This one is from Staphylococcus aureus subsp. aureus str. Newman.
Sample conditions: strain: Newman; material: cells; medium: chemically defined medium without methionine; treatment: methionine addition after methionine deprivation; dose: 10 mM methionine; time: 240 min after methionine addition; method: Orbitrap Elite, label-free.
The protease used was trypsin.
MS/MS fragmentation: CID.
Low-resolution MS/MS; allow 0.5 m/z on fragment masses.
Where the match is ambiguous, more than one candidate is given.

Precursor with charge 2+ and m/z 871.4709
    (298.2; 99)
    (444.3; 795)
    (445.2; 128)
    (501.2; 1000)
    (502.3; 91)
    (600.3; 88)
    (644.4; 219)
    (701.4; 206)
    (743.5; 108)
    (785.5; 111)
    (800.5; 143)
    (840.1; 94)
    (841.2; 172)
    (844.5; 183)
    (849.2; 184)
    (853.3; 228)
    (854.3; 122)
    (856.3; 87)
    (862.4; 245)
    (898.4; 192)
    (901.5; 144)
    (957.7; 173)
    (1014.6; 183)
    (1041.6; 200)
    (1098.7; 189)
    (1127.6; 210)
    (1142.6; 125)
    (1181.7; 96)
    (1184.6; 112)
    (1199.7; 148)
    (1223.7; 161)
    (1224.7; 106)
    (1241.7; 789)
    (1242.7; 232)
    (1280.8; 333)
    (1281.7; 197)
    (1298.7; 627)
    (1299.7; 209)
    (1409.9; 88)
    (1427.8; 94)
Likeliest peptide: [Carbamidomethyl]-KEGNEGLLTVTVPAEK
Probability correct: 25%
Next best: K[Carbamidomethyl]EGNEGLLTVTVPAEK (20%); KEGNEGLLTVTVPAE[Carbamidomethyl]K (15%); KE[Carbamidomethyl]GNEGLLTVTVPAEK (10%)
The site of the modification is ambiguous.
Observed mass: 1740.927 Da
Marked peaks for the leading candidate:
    (298.2; 99) (b2-NH3+)
    (444.3; 795) (y4+)
    (445.2; 128) (y4+ 13C)
    (501.2; 1000) (?)
    (502.3; 91) (?)
    (600.3; 88) (b11++)
    (644.4; 219) (y6+)
    (701.4; 206) (?)
    (743.5; 108) (y7+)
    (785.5; 111) (b7+)
    (800.5; 143) (?)
    (840.1; 94) (?)
    (841.2; 172) (?)
    (844.5; 183) (y8+)
    (849.2; 184) (?)
    (853.3; 228) (?)
    (854.3; 122) (?)
    (856.3; 87) (?)
    (862.4; 245) (prec-H2O++)
    (898.4; 192) (b8+)
    (901.5; 144) (?)
    (957.7; 173) (y9+)
    (1014.6; 183) (?)
    (1041.6; 200) (?)
    (1098.7; 189) (b10+)
    (1127.6; 210) (y11+)
    (1142.6; 125) (?)
    (1181.7; 96) (b11-H2O+)
    (1184.6; 112) (?)
    (1199.7; 148) (b11+)
    (1223.7; 161) (?)
    (1224.7; 106) (?)
    (1241.7; 789) (?)
    (1242.7; 232) (?)
    (1280.8; 333) (b12-H2O+)
    (1281.7; 197) (b12-H2O+ 13C)
    (1298.7; 627) (b12+)
    (1299.7; 209) (b12+ 13C)
    (1409.9; 88) (y14-H2O+)
    (1427.8; 94) (y14+)